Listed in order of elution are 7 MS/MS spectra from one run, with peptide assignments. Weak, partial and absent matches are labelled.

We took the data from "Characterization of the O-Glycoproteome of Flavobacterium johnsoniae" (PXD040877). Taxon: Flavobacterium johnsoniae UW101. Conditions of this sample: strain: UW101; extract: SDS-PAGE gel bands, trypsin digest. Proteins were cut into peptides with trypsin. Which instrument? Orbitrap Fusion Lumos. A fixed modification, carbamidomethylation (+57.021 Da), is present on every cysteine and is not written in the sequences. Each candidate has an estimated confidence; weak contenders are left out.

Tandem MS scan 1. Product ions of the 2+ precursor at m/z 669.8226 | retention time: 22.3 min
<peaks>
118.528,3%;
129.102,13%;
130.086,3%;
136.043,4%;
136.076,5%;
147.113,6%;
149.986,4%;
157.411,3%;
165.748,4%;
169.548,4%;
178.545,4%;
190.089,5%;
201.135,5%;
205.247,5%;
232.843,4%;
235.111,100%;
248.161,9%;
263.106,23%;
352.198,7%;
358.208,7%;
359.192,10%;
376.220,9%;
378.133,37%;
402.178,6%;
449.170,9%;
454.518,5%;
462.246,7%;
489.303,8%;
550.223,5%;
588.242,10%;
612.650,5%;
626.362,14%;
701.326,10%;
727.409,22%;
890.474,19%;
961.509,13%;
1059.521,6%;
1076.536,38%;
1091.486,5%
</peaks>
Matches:
1) M[+31.9898]VDAYTHIQTK (high)
Precursor mass error: +1.6 ppm
Protein: Thioredoxin peroxidase (Fjoh_2117, A5FI28)
Position in protein: 173-183
Order taken from the database: M1-V2
Identified fragments:
<peaks>
118.528,3% [unknown];
129.102,13% [y1-H2O];
130.086,3% [y1-NH3];
136.043,4% [a1];
136.076,5% [imm Y];
147.113,6% [y1];
149.986,4% [unknown];
157.411,3% [unknown];
165.748,4% [unknown];
169.548,4% [unknown];
178.545,4% [unknown];
190.089,5% [unknown];
201.135,5% [unknown];
205.247,5% [unknown];
232.843,4% [unknown];
235.111,100% [a2];
248.161,9% [y2];
263.106,23% [b2];
352.198,7% [internal THI];
358.208,7% [y3-H2O];
359.192,10% [y3-NH3];
376.220,9% [y3];
378.133,37% [b3];
402.178,6% [internal YTH];
449.170,9% [b4];
454.518,5% [unknown];
462.246,7% [unknown];
489.303,8% [y4];
550.223,5% [unknown];
588.242,10% [unknown];
612.650,5% [unknown];
626.362,14% [y5];
701.326,10% [unknown];
727.409,22% [y6];
890.474,19% [y7];
961.509,13% [y8];
1059.521,6% [unknown];
1076.536,38% [y9];
1091.486,5% [b9]
</peaks>

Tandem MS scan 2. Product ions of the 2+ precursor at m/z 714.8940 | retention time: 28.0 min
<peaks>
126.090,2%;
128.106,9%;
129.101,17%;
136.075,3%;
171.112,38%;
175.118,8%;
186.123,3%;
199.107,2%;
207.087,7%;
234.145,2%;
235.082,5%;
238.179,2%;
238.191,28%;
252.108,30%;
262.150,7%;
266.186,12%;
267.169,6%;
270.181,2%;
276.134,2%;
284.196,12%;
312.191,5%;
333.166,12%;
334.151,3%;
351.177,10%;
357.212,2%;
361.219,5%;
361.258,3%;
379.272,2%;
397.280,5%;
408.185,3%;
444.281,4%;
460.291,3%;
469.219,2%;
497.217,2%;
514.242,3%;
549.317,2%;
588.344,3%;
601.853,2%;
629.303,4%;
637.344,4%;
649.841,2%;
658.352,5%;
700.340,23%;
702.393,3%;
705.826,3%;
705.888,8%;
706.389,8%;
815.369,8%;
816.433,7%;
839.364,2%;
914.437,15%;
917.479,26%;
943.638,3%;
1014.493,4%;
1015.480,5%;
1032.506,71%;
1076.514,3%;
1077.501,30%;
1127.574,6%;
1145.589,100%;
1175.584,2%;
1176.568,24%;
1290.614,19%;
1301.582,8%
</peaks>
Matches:
1) [+42.0106]-IKIDTNNQVVSR (high)
2) IK[+42.0106]IDTNNQVVSR (very low)
Localization is not certain.
Precursor mass error: +0.1 ppm
Protein: Carbohydrate binding module family 6 protein (Fjoh_3324, A5FEN6)
Position in protein: 124-135
Order taken from the database: none
Identified fragments (top candidate):
<peaks>
126.090,2% [unknown];
128.106,9% [a1];
129.101,17% [unknown];
136.075,3% [unknown];
171.112,38% [unknown];
175.118,8% [y1];
186.123,3% [unknown];
199.107,2% [unknown];
207.087,7% [unknown];
234.145,2% [unknown];
235.082,5% [unknown];
238.179,2% [unknown];
238.191,28% [unknown];
252.108,30% [unknown];
262.150,7% [y2];
266.186,12% [b2-H2O];
267.169,6% [b2-NH3];
270.181,2% [unknown];
276.134,2% [unknown];
284.196,12% [b2];
312.191,5% [unknown];
333.166,12% [unknown];
334.151,3% [unknown];
351.177,10% [unknown];
357.212,2% [internal KID];
361.219,5% [y3];
361.258,3% [unknown];
379.272,2% [b3-H2O];
397.280,5% [b3];
408.185,3% [unknown];
444.281,4% [unknown];
460.291,3% [y4];
469.219,2% [unknown];
497.217,2% [unknown];
514.242,3% [unknown];
549.317,2% [unknown];
588.344,3% [y5];
601.853,2% [unknown];
629.303,4% [unknown];
637.344,4% [y11²⁺];
649.841,2% [unknown];
658.352,5% [unknown];
700.340,23% [unknown];
702.393,3% [y6];
705.826,3% [unknown];
705.888,8% [prec-H2O²⁺];
706.389,8% [prec-NH3²⁺];
815.369,8% [unknown];
816.433,7% [y7];
839.364,2% [unknown];
914.437,15% [unknown];
917.479,26% [y8];
943.638,3% [unknown];
1014.493,4% [y9-H2O];
1015.480,5% [y9-NH3];
1032.506,71% [y9];
1076.514,3% [unknown];
1077.501,30% [unknown];
1127.574,6% [y10-H2O];
1145.589,100% [y10];
1175.584,2% [unknown];
1176.568,24% [unknown];
1290.614,19% [unknown];
1301.582,8% [unknown]
</peaks>

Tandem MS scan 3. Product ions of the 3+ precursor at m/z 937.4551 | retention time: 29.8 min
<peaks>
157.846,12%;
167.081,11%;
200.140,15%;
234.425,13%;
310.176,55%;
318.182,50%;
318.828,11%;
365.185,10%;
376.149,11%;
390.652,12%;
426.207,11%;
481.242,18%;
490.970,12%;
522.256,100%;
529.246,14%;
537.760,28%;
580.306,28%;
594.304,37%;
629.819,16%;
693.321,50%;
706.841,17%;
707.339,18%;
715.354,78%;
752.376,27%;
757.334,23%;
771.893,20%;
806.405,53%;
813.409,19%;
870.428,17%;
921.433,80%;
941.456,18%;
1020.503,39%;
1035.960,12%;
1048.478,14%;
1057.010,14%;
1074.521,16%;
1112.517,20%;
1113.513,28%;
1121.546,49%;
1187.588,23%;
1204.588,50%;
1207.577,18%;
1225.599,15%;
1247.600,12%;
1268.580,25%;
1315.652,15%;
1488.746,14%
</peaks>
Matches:
1) [+26.0157]-KYPEHAHANLAGNIM[+15.9949]TVDIGNPDYK (high)
Precursor mass error: -2.1 ppm
Protein: YD repeat protein (Fjoh_0606, A5FMC0)
Position in protein: 3524-3548
Order taken from the database: K1-Y2, P3-A6, H7-N9, G20-N21, P22-D23, Y24-K25
Identified fragments:
<peaks>
157.846,12% [unknown];
167.081,11% [unknown];
200.140,15% [unknown];
234.425,13% [unknown];
310.176,55% [y2];
318.182,50% [b2];
318.828,11% [unknown];
365.185,10% [unknown];
376.149,11% [internal PDY];
390.652,12% [unknown];
426.207,11% [unknown];
481.242,18% [unknown];
490.970,12% [unknown];
522.256,100% [y4];
529.246,14% [b9-NH3²⁺];
537.760,28% [b9²⁺];
580.306,28% [unknown];
594.304,37% [b10²⁺];
629.819,16% [b11²⁺];
693.321,50% [y6];
706.841,17% [b13-NH3²⁺];
707.339,18% [b13-NH3²⁺ M+1];
715.354,78% [b13²⁺];
752.376,27% [b6];
757.334,23% [unknown];
771.893,20% [b14²⁺];
806.405,53% [y7];
813.409,19% [unknown];
870.428,17% [unknown];
921.433,80% [y8];
941.456,18% [unknown];
1020.503,39% [y9];
1035.960,12% [unknown];
1048.478,14% [unknown];
1057.010,14% [y20-NH3²⁺];
1074.521,16% [b9];
1112.517,20% [unknown];
1113.513,28% [unknown];
1121.546,49% [y10];
1187.588,23% [b10];
1204.588,50% [y11-CH4SO];
1207.577,18% [unknown];
1225.599,15% [unknown];
1247.600,12% [unknown];
1268.580,25% [y11];
1315.652,15% [b12];
1488.746,14% [unknown]
</peaks>

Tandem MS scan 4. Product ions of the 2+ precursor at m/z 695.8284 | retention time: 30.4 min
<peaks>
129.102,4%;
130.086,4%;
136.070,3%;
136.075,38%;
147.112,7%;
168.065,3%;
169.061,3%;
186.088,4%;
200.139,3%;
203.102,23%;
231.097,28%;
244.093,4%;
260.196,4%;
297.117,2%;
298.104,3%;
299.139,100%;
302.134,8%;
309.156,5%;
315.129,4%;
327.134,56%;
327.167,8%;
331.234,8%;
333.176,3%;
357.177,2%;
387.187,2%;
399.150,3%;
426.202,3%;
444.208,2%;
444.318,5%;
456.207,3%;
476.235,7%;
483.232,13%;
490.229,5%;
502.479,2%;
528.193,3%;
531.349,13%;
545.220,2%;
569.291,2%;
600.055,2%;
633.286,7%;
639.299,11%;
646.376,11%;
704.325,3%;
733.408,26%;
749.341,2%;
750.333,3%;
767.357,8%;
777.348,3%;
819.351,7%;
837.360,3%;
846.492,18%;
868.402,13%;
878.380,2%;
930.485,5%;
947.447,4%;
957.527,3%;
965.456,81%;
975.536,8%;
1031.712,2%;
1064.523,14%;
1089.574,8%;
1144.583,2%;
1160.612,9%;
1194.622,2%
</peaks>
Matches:
1) YYVPTQYE[+14.0157]ADK (high)
Precursor mass error: -2.2 ppm
Protein: Uncharacterized protein (Fjoh_2059, A5FI83)
Position in protein: 1345-1355
Order taken from the database: A9-D10
Identified fragments:
<peaks>
129.102,4% [y1-H2O];
130.086,4% [y1-NH3];
136.070,3% [unknown];
136.075,38% [imm Y];
147.112,7% [y1];
168.065,3% [unknown];
169.061,3% [unknown];
186.088,4% [unknown];
200.139,3% [unknown];
203.102,23% [unknown];
231.097,28% [unknown];
244.093,4% [unknown];
260.196,4% [unknown];
297.117,2% [unknown];
298.104,3% [unknown];
299.139,100% [a2];
302.134,8% [unknown];
309.156,5% [internal PTQ-H2O];
315.129,4% [unknown];
327.134,56% [b2];
327.167,8% [internal PTQ];
331.234,8% [unknown];
333.176,3% [y3];
357.177,2% [unknown];
387.187,2% [unknown];
399.150,3% [unknown];
426.202,3% [b3];
444.208,2% [unknown];
444.318,5% [unknown];
456.207,3% [unknown];
476.235,7% [y4];
483.232,13% [y8²⁺];
490.229,5% [internal PTQY];
502.479,2% [unknown];
528.193,3% [unknown];
531.349,13% [unknown];
545.220,2% [unknown];
569.291,2% [unknown];
600.055,2% [unknown];
633.286,7% [internal PTQYE[+14.0157]];
639.299,11% [y5];
646.376,11% [unknown];
704.325,3% [internal PTQYE[+14.0157]A];
733.408,26% [unknown];
749.341,2% [y6-H2O];
750.333,3% [y6-NH3];
767.357,8% [y6];
777.348,3% [unknown];
819.351,7% [unknown];
837.360,3% [unknown];
846.492,18% [unknown];
868.402,13% [y7];
878.380,2% [unknown];
930.485,5% [unknown];
947.447,4% [y8-H2O];
957.527,3% [unknown];
965.456,81% [y8];
975.536,8% [unknown];
1031.712,2% [unknown];
1064.523,14% [y9];
1089.574,8% [unknown];
1144.583,2% [unknown];
1160.612,9% [unknown];
1194.622,2% [unknown]
</peaks>

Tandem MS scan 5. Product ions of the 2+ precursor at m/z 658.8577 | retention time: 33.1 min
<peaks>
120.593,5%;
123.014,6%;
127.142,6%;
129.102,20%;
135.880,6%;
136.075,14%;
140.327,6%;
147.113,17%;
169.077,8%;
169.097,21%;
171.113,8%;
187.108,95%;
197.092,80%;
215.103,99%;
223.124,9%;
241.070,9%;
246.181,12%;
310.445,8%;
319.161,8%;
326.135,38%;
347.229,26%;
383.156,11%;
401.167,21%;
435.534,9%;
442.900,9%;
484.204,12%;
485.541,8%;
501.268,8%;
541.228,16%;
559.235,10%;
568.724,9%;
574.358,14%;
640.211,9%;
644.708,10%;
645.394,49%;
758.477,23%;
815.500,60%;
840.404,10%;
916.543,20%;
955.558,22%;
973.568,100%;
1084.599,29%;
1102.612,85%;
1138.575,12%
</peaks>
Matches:
1) [+26.0157]-STEGTGIANLTVK (high)
Precursor mass error: +1.9 ppm
Protein: Lipid/polyisoprenoid-binding YceI-like domain-containing protein (Fjoh_1781, A5FJ05)
Position in protein: 50-62
Order taken from the database: S1-T2, N9-L10
Identified fragments:
<peaks>
120.593,5% [unknown];
123.014,6% [unknown];
127.142,6% [unknown];
129.102,20% [y1-H2O];
135.880,6% [unknown];
136.075,14% [unknown];
140.327,6% [unknown];
147.113,17% [y1];
169.077,8% [unknown];
169.097,21% [unknown];
171.113,8% [internal GI];
187.108,95% [a2];
197.092,80% [b2-H2O];
215.103,99% [b2];
223.124,9% [unknown];
241.070,9% [unknown];
246.181,12% [y2];
310.445,8% [unknown];
319.161,8% [unknown];
326.135,38% [b3-H2O];
347.229,26% [y3];
383.156,11% [b4-H2O];
401.167,21% [b4];
435.534,9% [unknown];
442.900,9% [unknown];
484.204,12% [b5-H2O];
485.541,8% [unknown];
501.268,8% [unknown];
541.228,16% [b6-H2O];
559.235,10% [b6];
568.724,9% [unknown];
574.358,14% [y5];
640.211,9% [unknown];
644.708,10% [unknown];
645.394,49% [y6];
758.477,23% [y7];
815.500,60% [y8];
840.404,10% [unknown];
916.543,20% [y9];
955.558,22% [y10-H2O];
973.568,100% [y10];
1084.599,29% [y11-H2O];
1102.612,85% [y11];
1138.575,12% [unknown]
</peaks>

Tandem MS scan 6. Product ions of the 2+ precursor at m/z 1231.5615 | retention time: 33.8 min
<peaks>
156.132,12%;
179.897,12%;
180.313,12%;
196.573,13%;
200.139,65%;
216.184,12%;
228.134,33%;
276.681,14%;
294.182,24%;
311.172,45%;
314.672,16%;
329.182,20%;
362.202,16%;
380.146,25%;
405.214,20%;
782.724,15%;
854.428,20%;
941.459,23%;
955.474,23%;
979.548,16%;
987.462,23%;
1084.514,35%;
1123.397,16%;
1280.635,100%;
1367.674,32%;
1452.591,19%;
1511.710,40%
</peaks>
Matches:
1) NITYDENTGSSPVE[+14.0157]SSGSTVEFK (low)
Identified fragments:
<peaks>
156.132,12% [unknown];
179.897,12% [unknown];
180.313,12% [unknown];
196.573,13% [unknown];
200.139,65% [a2];
216.184,12% [unknown];
228.134,33% [b2];
276.681,14% [unknown];
294.182,24% [y2];
311.172,45% [b3-H2O];
314.672,16% [unknown];
329.182,20% [b3];
362.202,16% [unknown];
380.146,25% [internal TYD];
405.214,20% [y3-H2O];
782.724,15% [unknown];
854.428,20% [y8];
941.459,23% [y9];
955.474,23% [unknown];
979.548,16% [unknown];
987.462,23% [unknown];
1084.514,35% [y10];
1123.397,16% [unknown];
1280.635,100% [y12];
1367.674,32% [y13];
1452.591,19% [unknown];
1511.710,40% [y15]
</peaks>

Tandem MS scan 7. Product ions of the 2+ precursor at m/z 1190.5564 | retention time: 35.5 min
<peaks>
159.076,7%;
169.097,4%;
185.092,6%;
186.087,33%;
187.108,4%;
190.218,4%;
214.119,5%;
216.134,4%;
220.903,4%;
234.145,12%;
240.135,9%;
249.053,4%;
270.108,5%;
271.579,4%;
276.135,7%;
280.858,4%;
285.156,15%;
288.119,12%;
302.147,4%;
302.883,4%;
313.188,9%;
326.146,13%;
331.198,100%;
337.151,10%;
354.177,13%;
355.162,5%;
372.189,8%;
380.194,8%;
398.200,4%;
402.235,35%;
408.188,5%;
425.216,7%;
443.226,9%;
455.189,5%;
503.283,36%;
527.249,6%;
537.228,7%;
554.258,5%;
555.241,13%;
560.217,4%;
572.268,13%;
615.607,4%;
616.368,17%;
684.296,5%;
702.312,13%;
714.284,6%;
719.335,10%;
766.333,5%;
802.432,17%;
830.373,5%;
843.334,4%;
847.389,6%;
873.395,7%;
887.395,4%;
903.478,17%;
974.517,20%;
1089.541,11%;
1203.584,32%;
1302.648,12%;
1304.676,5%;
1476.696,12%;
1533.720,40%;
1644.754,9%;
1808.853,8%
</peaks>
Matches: no confident match